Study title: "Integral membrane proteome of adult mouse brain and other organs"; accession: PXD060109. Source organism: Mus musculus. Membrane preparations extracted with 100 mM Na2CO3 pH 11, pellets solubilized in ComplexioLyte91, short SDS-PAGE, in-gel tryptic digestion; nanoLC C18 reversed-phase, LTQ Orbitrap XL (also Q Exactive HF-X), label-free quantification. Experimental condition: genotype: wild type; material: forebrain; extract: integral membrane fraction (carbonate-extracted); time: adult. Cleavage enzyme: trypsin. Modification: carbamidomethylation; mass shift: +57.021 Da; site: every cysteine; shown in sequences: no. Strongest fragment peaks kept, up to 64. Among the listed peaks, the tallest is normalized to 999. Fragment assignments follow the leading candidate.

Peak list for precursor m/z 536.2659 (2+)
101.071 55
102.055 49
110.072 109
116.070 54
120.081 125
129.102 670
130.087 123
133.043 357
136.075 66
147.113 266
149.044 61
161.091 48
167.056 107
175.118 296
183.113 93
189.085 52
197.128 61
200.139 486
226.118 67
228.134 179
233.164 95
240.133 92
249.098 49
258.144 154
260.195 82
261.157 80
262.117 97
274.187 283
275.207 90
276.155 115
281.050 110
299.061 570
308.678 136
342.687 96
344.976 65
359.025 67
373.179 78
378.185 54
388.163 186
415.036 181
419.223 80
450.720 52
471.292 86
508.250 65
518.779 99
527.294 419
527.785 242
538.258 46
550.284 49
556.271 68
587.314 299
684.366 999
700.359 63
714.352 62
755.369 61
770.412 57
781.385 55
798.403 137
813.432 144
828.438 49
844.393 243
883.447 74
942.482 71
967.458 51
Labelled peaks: 147.11 is y1 +K; 419.22 is y5; 587.31 is y7 +PA; 684.37 is y8 +P; 342.69 is y8^2; 844.39 is y9 +C; 228.13 is b2 +NL; 388.16 is b3 +C; 129.10 is y1-18; 130.09 is y1-17; 258.14 is y3-17; 200.14 is a2; 133.04 is imm(C(cam))
Putative peptide: NLCPPASGGAK
Estimated confidence: 99%
Calculated mass: 1070.5179 Da
Protein's organism: Mus musculus
Neutral mass: 1070.517 Da
Order not fixed by the main ion series: N1-L2, P5-A6, S7-A10